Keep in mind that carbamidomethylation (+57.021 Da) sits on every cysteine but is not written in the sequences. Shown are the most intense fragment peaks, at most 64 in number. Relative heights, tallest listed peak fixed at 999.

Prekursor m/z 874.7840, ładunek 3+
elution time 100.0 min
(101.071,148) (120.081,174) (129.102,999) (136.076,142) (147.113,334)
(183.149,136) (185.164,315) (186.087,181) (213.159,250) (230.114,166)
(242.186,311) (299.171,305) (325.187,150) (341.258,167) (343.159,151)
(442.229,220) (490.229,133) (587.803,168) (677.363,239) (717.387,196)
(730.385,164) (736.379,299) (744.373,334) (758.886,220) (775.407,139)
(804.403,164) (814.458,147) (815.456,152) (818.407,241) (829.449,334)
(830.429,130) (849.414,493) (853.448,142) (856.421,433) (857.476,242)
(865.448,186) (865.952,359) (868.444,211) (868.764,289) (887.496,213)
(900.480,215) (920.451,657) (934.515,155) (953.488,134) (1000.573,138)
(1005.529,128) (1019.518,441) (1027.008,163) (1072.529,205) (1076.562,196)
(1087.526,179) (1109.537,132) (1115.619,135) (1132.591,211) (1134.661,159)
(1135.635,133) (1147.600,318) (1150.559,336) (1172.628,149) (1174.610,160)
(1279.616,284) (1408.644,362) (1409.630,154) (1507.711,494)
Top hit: VLNDKFGILDGLM[Dioxidation]TTVHSTTATQK
Reliability: 90%
Molecular formula: C113H188N30O39S; Monoisotopic mass: 2621.3371 Da; Precursor error: -2.6 ppm; Bonds covered: 12 of 23; Neutral mass: 2621.330 Da
Explained peaks:
| m/z | ion |
|---|---|
| 101.07 | immonium Q |
| 120.08 | immonium F |
| 129.10 | y1-H2O |
| 147.11 | y1 |
| 185.16 | a2 |
| 213.16 | b2 |
| 343.16 | internal LND |
| 442.23 | b4 |
| 587.80 | y11²⁺ |
| 717.39 | b6 |
| 736.38 | y7 |
| 775.41 | b14²⁺ |
| 856.42 | y8-NH3 |
| 868.44 | y16²⁺ |
| 887.50 | b8 |
| 953.49 | y18²⁺ |
| 1000.57 | b9 |
| 1027.01 | y19²⁺ |
| 1115.62 | b10 |
| 1172.63 | b11 |
| 1174.61 | y11 |

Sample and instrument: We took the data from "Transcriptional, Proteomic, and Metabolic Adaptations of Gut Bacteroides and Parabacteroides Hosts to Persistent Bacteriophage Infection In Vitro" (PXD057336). The digest was prepared with trypsin. The fragmentation method was HCD, and the measurements were made on Orbitrap Exploris 480.